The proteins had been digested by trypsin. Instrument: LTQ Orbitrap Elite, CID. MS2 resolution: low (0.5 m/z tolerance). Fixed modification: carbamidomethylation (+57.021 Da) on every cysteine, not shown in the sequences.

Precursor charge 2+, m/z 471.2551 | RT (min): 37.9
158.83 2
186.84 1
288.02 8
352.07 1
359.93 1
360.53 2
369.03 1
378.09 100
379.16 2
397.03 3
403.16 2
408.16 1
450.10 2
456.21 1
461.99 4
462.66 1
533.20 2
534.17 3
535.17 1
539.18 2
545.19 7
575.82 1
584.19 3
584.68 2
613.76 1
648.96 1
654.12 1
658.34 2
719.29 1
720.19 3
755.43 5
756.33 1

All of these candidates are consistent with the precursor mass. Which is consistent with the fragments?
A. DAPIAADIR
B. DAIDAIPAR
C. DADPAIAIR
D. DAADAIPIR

Answer: A (DAPIAADIR). b and y ions matched in the spectrum: 10 for A, 4 for B, 5 for C and 5 for D.

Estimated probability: 0.99
Peak assignments: y7++ = 378.09, y2 = 288.02, y5 = 545.19, y7 = 755.43, b4 = 397.03, b6 = 539.18, y6 = 658.34, b5-H2O = 450.10, y7 isotope = 756.33